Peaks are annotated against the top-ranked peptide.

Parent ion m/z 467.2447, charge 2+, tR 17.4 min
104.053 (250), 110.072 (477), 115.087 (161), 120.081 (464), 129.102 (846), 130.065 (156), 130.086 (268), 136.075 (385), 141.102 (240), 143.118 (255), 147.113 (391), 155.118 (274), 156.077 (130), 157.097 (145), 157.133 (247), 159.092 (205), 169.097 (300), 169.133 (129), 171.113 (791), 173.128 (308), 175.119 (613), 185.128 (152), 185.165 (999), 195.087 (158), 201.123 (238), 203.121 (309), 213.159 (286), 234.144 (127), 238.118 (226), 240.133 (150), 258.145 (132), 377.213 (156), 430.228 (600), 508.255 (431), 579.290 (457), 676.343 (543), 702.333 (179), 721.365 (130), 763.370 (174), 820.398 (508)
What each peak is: [(104.053, "imm M"), (143.118, "a2"), (171.113, "b2"), (175.119, "y1"), (240.133, "b3-H2O"), (258.145, "b3"), (377.213, "y3"), (508.255, "y4"), (579.290, "y5"), (676.343, "y6"), (763.370, "y7"), (820.398, "y8")]
Sequence: IGSPAMTTR - almost certain, 99%
Modifications: none
Chemical formula: C38H68N12O13S
Precursor mass error: -0.1 ppm
Share of listed intensity explained: 34%
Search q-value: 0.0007

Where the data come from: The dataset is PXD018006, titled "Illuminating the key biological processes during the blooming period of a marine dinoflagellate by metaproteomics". The origin of the sample is Prorocentrum donghaiense. Sample conditions: material: cells (field phytoplankton); setting: coastal sea, dinoflagellate bloom area; extract: tryptic peptides, high-pH reversed-phase fraction. The digesting enzyme was trypsin. Which instrument and fragmentation? Q Exactive HF and HCD.